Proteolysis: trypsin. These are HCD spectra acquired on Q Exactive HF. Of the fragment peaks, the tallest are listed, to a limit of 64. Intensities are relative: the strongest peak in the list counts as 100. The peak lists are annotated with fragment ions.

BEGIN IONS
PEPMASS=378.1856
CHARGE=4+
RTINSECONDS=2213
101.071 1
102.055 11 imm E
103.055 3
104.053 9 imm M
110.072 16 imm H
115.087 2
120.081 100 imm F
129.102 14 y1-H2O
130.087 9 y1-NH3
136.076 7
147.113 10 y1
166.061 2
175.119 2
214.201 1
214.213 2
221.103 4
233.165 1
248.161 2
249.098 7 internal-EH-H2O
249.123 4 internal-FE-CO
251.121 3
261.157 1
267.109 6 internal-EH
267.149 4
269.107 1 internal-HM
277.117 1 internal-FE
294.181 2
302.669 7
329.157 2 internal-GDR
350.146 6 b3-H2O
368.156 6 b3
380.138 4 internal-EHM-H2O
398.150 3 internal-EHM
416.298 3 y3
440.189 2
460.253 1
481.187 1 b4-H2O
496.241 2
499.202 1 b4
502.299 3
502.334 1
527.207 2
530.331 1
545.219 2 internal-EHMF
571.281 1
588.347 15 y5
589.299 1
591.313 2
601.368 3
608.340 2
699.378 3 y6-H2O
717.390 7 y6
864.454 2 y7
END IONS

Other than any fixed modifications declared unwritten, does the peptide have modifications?
No, none to report.

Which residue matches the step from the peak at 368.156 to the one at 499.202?
The peaks are 131.046 apart, matching methionine (M) with residue mass 131.040.

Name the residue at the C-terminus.
Lysine, written K.

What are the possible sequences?
TEHMFFEGDRIK [0.99]